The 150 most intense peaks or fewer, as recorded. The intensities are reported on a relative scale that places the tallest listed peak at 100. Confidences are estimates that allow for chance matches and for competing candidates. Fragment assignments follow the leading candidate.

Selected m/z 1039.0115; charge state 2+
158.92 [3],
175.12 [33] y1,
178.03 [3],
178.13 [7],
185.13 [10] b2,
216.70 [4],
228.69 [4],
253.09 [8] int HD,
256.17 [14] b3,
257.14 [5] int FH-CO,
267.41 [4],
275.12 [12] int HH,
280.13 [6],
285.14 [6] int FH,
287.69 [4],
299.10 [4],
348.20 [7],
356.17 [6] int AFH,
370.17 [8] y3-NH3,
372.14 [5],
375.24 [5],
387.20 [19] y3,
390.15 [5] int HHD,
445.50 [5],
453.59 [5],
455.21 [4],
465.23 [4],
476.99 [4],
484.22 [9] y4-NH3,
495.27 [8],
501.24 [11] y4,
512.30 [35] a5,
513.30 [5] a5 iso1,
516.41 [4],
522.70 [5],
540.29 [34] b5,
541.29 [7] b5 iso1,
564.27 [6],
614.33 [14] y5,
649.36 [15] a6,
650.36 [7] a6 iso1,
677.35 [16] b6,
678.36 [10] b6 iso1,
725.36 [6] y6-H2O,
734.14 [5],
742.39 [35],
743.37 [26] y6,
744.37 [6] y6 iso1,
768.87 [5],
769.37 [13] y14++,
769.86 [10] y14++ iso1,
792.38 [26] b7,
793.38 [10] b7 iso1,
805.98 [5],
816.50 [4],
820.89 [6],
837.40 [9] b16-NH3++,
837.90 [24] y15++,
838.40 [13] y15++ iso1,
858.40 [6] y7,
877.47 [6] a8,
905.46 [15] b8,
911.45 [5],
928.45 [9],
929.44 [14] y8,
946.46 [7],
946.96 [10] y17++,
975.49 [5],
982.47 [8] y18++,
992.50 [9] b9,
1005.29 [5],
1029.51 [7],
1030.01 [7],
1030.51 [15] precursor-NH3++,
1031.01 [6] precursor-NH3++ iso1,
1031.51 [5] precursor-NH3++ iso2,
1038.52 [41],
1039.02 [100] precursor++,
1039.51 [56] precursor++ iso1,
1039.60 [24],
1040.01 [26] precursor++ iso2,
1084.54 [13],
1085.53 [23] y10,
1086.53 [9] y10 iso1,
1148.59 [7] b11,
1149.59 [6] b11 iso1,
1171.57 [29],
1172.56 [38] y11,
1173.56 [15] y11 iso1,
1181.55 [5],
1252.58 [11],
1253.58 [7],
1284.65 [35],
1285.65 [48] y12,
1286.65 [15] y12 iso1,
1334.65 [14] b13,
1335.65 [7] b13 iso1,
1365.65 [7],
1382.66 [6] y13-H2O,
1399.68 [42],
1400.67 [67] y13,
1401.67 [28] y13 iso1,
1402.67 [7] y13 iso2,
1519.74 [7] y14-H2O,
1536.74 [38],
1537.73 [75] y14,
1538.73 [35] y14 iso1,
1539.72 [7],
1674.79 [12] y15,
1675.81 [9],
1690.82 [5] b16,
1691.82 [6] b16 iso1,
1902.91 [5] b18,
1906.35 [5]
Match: IAAFHHDLSGVADQ[+0.9840]LNPDR, very strong
Mass error: +2.9 ppm
Share of listed intensity explained: 71%
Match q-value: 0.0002
From protein: Secretion system C-terminal sorting domain-containing protein (Fjoh_2150, A5FHZ4)
Species: Flavobacterium johnsoniae
Precursor neutral mass: 2076.008 Da

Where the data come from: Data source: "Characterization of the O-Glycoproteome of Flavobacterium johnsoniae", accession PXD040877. Organism(s): Flavobacterium johnsoniae UW101. The sample: strain: UW101; extract: SDS-PAGE gel bands, trypsin digest. The proteins underwent trypsin digestion. Spectrometer: Orbitrap Fusion Lumos.